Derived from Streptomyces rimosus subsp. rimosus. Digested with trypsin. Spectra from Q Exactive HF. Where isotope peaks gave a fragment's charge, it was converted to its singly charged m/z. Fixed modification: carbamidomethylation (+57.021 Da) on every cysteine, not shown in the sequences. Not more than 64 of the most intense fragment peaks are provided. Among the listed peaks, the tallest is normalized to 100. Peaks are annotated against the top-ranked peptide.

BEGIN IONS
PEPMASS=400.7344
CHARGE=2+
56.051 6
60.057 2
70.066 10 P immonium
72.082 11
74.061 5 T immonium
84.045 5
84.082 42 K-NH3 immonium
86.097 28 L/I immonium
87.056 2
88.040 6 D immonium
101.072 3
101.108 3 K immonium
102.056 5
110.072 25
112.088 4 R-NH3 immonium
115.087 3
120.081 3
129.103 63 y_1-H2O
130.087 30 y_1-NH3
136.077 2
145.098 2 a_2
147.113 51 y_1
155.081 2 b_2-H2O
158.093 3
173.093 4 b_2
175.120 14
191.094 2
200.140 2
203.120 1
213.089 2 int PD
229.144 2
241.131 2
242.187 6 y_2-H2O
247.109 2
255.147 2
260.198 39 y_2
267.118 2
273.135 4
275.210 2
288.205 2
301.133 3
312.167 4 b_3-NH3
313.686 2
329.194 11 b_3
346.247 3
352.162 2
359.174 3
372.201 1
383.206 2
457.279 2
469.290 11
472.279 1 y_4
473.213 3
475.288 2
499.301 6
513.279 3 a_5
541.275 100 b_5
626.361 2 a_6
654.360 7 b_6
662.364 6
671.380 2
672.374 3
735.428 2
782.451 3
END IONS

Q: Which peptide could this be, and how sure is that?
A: {"ATRPDLK": "high"}